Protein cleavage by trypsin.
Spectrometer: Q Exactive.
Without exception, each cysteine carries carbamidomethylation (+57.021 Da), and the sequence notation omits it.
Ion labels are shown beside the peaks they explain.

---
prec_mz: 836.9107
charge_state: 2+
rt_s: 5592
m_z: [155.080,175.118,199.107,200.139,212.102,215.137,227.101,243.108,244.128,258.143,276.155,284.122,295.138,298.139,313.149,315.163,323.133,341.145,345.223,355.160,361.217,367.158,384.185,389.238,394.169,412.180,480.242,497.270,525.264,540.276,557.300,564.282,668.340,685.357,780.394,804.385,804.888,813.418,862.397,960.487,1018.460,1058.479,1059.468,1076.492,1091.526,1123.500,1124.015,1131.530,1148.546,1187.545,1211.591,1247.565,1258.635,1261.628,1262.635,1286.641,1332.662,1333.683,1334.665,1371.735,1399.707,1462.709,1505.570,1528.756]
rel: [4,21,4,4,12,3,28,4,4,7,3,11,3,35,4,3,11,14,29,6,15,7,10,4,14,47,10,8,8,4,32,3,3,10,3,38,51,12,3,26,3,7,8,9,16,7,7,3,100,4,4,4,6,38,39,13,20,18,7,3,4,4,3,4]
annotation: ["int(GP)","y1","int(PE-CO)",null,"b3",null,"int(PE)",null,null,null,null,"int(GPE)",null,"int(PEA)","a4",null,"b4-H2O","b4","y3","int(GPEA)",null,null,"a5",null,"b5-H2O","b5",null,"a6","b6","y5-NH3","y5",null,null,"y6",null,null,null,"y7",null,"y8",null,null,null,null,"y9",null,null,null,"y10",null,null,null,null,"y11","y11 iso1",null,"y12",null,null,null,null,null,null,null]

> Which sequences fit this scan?
GGPEAIGMFQQPDAVR
Chance of being right: 99%